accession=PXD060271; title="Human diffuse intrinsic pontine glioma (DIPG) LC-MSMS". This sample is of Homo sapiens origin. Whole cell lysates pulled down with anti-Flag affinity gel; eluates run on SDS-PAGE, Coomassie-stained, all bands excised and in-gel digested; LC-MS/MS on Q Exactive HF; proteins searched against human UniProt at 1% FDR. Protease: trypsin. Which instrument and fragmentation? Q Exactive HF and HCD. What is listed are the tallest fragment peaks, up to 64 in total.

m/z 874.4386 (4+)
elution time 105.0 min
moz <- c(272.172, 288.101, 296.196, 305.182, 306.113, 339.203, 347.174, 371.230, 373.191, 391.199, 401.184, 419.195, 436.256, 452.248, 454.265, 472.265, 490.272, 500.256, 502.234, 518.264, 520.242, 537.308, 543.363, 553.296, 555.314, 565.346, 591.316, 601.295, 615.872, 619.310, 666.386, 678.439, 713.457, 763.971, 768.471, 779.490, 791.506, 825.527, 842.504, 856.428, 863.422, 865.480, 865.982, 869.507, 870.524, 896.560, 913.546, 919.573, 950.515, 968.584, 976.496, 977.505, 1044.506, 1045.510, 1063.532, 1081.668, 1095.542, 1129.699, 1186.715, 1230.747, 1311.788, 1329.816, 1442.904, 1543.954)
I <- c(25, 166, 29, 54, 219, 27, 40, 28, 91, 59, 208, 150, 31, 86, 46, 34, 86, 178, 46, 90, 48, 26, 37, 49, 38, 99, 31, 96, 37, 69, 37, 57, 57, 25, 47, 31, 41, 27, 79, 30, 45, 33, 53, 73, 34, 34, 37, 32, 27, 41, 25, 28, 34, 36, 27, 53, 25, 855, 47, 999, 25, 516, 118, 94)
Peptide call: GLSEGVEALFYEPFQGAVQGPEEFAEGLVIGVR (prob. 0.60)
Matched peaks:
mz,ion
543.363,y(5)
713.457,y(7)
842.504,y(8)
856.428,b(9)
913.546,y(9)